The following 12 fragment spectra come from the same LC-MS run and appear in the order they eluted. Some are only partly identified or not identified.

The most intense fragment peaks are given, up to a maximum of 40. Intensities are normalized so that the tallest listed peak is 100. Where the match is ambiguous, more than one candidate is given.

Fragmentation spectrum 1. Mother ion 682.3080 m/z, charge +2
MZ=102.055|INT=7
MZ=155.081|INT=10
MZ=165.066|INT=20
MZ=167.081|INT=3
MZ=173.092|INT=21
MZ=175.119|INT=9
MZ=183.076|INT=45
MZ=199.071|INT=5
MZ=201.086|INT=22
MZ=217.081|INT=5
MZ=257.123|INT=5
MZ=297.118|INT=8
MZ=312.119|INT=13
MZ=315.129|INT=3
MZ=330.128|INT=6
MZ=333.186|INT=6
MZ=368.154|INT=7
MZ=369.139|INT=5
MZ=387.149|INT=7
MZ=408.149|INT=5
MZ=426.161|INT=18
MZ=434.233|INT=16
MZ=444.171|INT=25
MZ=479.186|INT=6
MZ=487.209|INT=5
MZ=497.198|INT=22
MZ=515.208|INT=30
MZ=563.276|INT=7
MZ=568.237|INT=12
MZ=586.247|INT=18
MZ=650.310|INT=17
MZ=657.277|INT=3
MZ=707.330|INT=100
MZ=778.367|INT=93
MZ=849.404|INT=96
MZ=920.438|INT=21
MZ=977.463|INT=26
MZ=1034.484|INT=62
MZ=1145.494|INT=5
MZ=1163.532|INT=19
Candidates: {"(ac)-ASEGGAAAGSETSAR": 0.65}
Matched peaks: 707.330 [y7] | 849.404 [y9] | 778.367 [y8] | 1034.484 [y12] | 183.076 [b2-H2O] | 515.208 [b6] | 977.463 [y11] | 444.171 [b5] | 497.198 [b6-H2O] | 201.086 [b2] | 920.438 [y10] | 173.092 [a2] | 1163.532 [y13] | 426.161 [b5-H2O] | 586.247 [b7] | 650.310 [y6] | 434.233 [y4] | 312.119 [b3-H2O] | 568.237 [b7-H2O] | 175.119 [y1] | 563.276 [y5] | 387.149 [b4] | 102.055 [imm E] | 330.128 [b3] | 333.186 [y3] | 257.123 [internal-GGAA] | 199.071 [internal-SE-H2O] | 369.139 [b4-H2O] | 217.081 [internal-SE] | 315.129 [internal-EGGA] | 657.277 [b8]

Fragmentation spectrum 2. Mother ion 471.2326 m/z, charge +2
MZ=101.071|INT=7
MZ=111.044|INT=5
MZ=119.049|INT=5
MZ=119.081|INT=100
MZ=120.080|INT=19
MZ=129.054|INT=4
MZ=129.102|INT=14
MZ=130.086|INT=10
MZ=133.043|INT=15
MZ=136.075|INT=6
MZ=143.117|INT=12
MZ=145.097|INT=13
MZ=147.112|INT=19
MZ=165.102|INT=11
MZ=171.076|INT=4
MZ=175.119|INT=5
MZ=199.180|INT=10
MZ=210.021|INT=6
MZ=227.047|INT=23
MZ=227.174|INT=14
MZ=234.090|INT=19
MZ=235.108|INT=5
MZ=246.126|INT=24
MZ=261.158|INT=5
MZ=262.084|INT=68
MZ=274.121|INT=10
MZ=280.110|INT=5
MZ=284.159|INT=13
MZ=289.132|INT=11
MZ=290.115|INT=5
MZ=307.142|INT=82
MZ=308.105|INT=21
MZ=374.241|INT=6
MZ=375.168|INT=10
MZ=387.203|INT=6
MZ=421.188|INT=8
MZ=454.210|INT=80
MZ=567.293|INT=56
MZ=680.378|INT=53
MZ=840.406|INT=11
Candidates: {"TC(cam)IIFC(cam)K": 0.99}
Protein match: Large ribosomal subunit protein uL10 (rplp0, P22685)
Matched peaks: 307.142 [y2] | 454.210 [y3] | 262.084 [b2] | 567.293 [y4] | 680.378 [y5] | 246.126 [internal-C(cam)I-CO] | 308.105 [internal-FC(cam)] | 234.090 [a2] | 147.112 [y1] | 120.080 [imm F] | 133.043 [imm C(cam)] | 129.102 [y1-H2O] | 227.174 [internal-II] | 840.406 [y6] | 289.132 [y2-H2O] | 199.180 [internal-II-CO] | 274.121 [internal-C(cam)I] | 375.168 [b3] | 130.086 [y1-NH3] | 421.188 [internal-IFC(cam)] | 374.241 [internal-IIF] | 387.203 [internal-C(cam)II] | 280.110 [internal-FC(cam)-CO] | 290.115 [y2-NH3] | 261.158 [internal-IF]

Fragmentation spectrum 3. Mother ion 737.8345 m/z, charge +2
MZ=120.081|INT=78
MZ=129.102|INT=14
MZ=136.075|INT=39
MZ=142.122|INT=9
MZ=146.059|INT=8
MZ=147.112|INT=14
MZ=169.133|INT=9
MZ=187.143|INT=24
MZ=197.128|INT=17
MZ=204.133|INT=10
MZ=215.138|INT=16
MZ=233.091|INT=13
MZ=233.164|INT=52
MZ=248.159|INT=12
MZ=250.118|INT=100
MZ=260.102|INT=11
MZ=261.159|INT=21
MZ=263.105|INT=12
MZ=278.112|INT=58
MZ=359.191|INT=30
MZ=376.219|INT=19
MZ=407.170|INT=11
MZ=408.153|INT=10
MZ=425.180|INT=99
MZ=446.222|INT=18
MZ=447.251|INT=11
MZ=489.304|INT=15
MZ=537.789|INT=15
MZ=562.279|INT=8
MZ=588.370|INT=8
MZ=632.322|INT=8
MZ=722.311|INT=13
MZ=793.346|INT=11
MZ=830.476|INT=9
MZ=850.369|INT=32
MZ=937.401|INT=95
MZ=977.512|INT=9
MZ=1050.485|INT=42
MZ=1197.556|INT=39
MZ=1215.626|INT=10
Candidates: no peptide assigned

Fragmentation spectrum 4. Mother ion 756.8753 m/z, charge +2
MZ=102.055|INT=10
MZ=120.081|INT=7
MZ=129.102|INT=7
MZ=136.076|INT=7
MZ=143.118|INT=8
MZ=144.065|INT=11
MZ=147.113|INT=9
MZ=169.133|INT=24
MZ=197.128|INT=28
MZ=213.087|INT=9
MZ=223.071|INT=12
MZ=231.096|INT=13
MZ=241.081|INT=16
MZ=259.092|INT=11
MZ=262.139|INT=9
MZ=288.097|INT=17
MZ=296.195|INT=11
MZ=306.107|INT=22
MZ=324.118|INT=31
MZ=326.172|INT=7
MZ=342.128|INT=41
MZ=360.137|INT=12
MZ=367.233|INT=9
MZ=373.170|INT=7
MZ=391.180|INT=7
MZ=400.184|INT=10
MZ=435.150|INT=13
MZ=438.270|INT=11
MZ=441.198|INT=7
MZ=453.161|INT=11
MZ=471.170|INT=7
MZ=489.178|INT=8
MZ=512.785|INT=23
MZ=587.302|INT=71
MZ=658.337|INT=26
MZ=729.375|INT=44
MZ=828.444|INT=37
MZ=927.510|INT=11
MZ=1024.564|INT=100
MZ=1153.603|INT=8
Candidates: {"(ac)-ESTEPVVAAPVEDK": 0.85}
Protein match: Uncharacterized protein DDB_G0288133 (DDB_G0288133, Q54JD4)
Matched peaks: 1024.564 [y10] | 587.302 [y5] | 729.375 [y7] | 342.128 [b3-H2O] | 828.444 [y8] | 197.128 [internal-PV] | 658.337 [y6] | 169.133 [internal-PV-CO] | 512.785 [y10 2+] | 241.081 [b2-H2O] | 231.096 [a2] | 360.137 [b3] | 259.092 [b2] | 296.195 [internal-PVV] | 144.065 [a1] | 927.510 [y9] | 438.270 [internal-PVVAA] | 102.055 [imm E] | 262.139 [y2] | 147.113 [y1] | 367.233 [internal-PVVA] | 1153.603 [y11] | 489.178 [b4] | 391.180 [y3] | 441.198 [internal-PVED] | 373.170 [y3-H2O] | 326.172 [internal-EPV] | 129.102 [y1-H2O] | 471.170 [b4-H2O]

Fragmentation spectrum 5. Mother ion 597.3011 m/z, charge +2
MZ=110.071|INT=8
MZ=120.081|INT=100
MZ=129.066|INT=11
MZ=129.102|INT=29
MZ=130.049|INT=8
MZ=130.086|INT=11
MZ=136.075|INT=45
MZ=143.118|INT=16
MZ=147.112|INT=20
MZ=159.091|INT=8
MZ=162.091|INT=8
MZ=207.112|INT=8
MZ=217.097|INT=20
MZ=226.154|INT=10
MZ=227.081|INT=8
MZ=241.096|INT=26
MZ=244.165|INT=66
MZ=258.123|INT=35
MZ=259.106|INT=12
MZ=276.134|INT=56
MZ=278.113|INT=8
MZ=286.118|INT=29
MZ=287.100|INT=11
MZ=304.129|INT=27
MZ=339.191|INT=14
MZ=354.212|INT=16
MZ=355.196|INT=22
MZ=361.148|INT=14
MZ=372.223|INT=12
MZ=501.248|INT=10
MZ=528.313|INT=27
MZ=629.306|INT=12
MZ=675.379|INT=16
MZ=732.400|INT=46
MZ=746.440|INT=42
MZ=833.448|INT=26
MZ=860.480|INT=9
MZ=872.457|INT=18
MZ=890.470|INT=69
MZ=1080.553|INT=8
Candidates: {"(ac)-NFGTGFGVQPK": 0.70}
Matched peaks: 120.081 [imm F] | 890.470 [y9] | 244.165 [y2] | 276.134 [a2] | 732.400 [y7] | 286.118 [b2-H2O] | 129.102 [y1-H2O] | 528.313 [y5] | 304.129 [b2] | 833.448 [y8] | 355.196 [y3-NH3] | 147.112 [y1] | 872.457 [y9-H2O] | 354.212 [y3-H2O] | 675.379 [y6] | 361.148 [b3] | 372.223 [y3] | 129.066 [a1] | 130.086 [y1-NH3] | 287.100 [b2-NH3] | 226.154 [y2-H2O]

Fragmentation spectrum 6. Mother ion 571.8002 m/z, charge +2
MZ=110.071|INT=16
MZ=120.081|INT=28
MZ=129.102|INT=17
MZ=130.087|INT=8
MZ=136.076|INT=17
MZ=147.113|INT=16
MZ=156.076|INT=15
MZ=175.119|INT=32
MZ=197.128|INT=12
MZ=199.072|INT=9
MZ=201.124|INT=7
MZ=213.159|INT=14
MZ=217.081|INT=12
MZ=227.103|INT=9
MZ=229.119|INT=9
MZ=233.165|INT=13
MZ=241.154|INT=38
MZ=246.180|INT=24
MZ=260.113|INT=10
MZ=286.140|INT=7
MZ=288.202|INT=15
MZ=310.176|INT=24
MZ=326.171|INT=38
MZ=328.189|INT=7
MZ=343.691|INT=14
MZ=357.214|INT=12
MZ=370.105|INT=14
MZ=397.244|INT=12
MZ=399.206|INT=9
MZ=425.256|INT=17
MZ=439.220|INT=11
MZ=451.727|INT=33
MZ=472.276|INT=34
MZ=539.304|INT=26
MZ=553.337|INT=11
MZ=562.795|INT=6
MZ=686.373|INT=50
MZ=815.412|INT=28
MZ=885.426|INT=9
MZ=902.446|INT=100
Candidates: {"(fo)-LVSEFNHIR": 0.85}
Protein match: V-type proton ATPase subunit d (vatD-1, P54641)
Matched peaks: 902.446 [y7] | 686.373 [y5] | 241.154 [b2] | 451.727 [y7 2+] | 175.119 [y1] | 815.412 [y6] | 120.081 [imm F] | 539.304 [y4] | 310.176 [b3-H2O] | 110.071 [imm H] | 288.202 [y2] | 213.159 [a2] | 343.691 [y5 2+] | 217.081 [internal-SE] | 439.220 [b4-H2O] | 885.426 [y7-NH3] | 199.072 [internal-SE-H2O] | 399.206 [y6-H2O 2+] | 328.189 [b3] | 562.795 [parent-H2O 2+]

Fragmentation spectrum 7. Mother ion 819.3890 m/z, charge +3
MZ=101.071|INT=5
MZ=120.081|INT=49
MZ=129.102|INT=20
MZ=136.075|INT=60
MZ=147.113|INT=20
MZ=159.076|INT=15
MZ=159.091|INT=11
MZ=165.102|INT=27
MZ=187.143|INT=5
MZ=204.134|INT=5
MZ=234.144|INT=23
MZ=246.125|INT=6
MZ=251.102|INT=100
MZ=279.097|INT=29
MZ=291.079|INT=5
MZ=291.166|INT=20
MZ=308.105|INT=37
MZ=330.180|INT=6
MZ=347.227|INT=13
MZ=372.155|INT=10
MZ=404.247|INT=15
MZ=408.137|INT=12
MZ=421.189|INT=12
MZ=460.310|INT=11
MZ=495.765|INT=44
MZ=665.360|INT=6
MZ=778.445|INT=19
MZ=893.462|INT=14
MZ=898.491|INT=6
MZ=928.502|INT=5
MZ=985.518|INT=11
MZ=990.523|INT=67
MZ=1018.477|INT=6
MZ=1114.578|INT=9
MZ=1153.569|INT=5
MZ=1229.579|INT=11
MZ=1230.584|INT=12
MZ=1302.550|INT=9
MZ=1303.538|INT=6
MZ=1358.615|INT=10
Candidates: {"FC(cam)IWGNHSATQYPDINFGTVK via the M+1 peak": 0.98}
Protein match: Probable malate dehydrogenase 2, mitochondrial (mdhB, Q54D04)
Matched peaks: 990.523 [y9] | 136.075 [imm Y] | 120.081 [imm F] | 495.765 [y9 2+] | 308.105 [b2] | 147.113 [y1] | 129.102 [y1-H2O] | 778.445 [y7] | 404.247 [y4] | 159.076 [internal-SA] | 893.462 [y8] | 347.227 [y3] | 421.189 [b3] | 159.091 [imm W] | 1302.550 [b11] | 665.360 [y6] | 101.071 [imm Q] | 1153.569 [y10]

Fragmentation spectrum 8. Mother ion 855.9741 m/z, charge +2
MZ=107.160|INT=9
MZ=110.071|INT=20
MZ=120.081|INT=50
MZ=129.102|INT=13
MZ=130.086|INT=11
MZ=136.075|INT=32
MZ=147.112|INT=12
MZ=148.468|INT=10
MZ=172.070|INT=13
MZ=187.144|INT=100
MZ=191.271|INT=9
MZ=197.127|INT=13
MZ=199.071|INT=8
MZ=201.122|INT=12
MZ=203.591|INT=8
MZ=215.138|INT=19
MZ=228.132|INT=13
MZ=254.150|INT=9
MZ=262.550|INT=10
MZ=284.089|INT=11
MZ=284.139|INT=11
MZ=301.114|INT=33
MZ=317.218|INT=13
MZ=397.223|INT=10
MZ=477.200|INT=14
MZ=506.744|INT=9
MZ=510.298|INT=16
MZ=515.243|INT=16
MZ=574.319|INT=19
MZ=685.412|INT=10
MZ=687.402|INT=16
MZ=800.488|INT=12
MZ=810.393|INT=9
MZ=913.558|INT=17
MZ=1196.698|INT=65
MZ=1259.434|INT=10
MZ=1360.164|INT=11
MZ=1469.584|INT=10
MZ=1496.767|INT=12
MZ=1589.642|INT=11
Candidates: {"TIGNEPWLLLAAD(cam)IK": 0.30}
Matched peaks: 187.144 [a2] | 1196.698 [y10] | 301.114 [internal-GNE] | 215.138 [b2] | 574.319 [y5] | 913.558 [y8] | 687.402 [y6] | 515.243 [b5] | 172.070 [internal-GN] | 197.127 [b2-H2O] | 129.102 [y1-H2O] | 800.488 [y7] | 147.112 [y1] | 284.139 [internal-PW] | 130.086 [y1-NH3] | 397.223 [internal-PWL] | 254.150 [b3-H2O]

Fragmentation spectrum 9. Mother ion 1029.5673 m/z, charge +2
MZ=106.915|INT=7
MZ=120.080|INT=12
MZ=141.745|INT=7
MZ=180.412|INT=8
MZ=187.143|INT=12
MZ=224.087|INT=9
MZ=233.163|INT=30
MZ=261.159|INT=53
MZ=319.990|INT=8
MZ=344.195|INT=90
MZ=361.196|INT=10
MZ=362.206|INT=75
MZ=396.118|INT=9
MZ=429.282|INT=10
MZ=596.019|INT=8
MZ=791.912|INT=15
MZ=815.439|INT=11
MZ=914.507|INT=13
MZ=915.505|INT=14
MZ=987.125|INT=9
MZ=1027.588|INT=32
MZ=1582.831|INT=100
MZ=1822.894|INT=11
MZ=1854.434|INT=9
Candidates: {"IFTLPSNQEIVNNLIWR via the M+1 peak": 0.90}
Protein match: tRNAHis guanylyltransferase catalytic domain-containing protein (DDB_G0275625, Q86IE7)
Matched peaks: 1582.831 [y13] | 344.195 [b3-H2O] | 362.206 [b3] | 261.159 [b2] | 1027.588 [y8] | 233.163 [a2] | 791.912 [y13 2+] | 915.505 [y7 M+1] | 914.507 [y7] | 120.080 [imm F] | 815.439 [y6] | 361.196 [y2]

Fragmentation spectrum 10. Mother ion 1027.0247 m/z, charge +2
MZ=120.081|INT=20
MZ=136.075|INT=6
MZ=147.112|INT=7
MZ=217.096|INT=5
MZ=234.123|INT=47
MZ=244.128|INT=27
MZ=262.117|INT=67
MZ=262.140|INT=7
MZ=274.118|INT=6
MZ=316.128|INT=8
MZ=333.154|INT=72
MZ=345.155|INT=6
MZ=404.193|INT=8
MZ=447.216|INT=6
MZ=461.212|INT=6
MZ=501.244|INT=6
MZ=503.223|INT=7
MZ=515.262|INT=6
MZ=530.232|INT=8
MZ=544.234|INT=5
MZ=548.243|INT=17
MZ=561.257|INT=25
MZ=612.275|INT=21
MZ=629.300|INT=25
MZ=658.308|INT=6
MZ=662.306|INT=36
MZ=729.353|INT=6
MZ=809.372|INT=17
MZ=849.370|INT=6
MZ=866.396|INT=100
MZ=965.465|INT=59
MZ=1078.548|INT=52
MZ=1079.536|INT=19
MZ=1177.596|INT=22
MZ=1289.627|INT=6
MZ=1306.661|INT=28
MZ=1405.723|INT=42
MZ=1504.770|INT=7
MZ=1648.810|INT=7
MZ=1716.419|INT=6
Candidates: {"NFAAGSVVEVLVGFTNNADK via the M+1 peak": 0.99}
Protein match: Translocon-associated protein subunit alpha (ssr1, Q54R45)
Matched peaks: 866.396 [y8] | 333.154 [b3] | 262.117 [b2] | 965.465 [y9] | 1078.548 [y10] | 234.123 [a2] | 1405.723 [y13] | 662.306 [y6] | 1306.661 [y12] | 244.128 [y2-H2O] | 629.300 [b7-H2O] | 561.257 [y5] | 120.081 [imm F] | 809.372 [y7] | 548.243 [b6] | 316.128 [b3-NH3] | 404.193 [b4] | 530.232 [b6-H2O] | 147.112 [y1] | 262.140 [y2] | 1289.627 [y12-NH3] | 461.212 [b5] | 447.216 [y4] | 729.353 [b8-NH3] | 849.370 [y8-NH3] | 544.234 [y5-NH3]

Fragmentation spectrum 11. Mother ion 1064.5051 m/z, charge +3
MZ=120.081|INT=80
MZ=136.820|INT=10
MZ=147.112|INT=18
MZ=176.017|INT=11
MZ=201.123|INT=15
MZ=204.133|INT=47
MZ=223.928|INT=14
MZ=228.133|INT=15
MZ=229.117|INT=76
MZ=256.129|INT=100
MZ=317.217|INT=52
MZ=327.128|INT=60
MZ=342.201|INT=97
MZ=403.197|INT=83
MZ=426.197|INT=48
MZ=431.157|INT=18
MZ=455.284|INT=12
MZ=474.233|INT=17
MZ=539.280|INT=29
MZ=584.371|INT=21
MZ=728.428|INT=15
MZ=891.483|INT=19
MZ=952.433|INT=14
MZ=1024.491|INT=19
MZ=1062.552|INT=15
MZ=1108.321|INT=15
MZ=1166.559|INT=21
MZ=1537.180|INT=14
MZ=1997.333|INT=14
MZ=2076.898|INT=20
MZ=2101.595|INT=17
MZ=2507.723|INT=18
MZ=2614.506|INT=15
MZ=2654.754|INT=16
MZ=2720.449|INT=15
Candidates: {"DILLPM(ox)GEFFQVQDDFLDC(cam)YGSPAVIGK via the M+1 peak": 0.40, "DILLPM(ox)GEFFQVQ(deam)DDFLDC(cam)YGSPAVIGK": 0.25, "DILLPM(ox)GEFFQ(deam)VQDDFLDC(cam)YGSPAVIGK": 0.25}
Deamidation and a 13C precursor both add about 1 Da.
Protein match: Farnesyl diphosphate synthase (fps, Q9NH03)
Matched peaks for the first candidate: 256.129 [internal-SPA] | 342.201 [b3] | 120.081 [imm F] | 229.117 [b2] | 317.217 [y3] | 204.133 [y2] | 584.371 [y6] | 891.483 [y9] | 147.112 [y1] | 431.157 [internal-PM(ox)GE] | 728.428 [y8] | 201.123 [a2] | 228.133 [internal-QV] | 455.284 [b4]

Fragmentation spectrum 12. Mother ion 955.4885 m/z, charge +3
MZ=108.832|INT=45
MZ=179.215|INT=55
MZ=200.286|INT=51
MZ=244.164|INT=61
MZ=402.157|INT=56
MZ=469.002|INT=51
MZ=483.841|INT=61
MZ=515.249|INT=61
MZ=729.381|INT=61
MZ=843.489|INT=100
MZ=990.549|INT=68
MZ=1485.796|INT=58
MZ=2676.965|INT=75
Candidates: {"DATNILFVESSSNPNGNIFPFEILPK via the M+1 peak": 0.60}
Matched peaks: 843.489 [y7] | 990.549 [y8] | 515.249 [b5] | 244.164 [y2] | 1485.796 [y13] | 402.157 [b4]

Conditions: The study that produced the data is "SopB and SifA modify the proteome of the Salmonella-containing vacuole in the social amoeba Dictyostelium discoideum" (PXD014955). The study covers Dictyostelium discoideum and Salmonella enterica subsp. enterica serovar Typhimurium str. 14028S. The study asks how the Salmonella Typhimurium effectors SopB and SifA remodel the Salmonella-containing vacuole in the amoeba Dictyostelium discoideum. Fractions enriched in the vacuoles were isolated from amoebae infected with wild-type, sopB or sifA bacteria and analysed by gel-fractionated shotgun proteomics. Vacuole-enriched fractions run on NuPAGE 4-12% gel, each lane cut into 10 slices, reduced, alkylated, in-gel trypsin digestion, C18 desalting; nano-LC (EASY-nLC 1000, 15 cm C18, 30 min gradient) on Q Exactive Plus, DDA top-10 HCD. Conditions of this sample: fraction: gel slice 7. Protease: trypsin. Peptides were fragmented with HCD.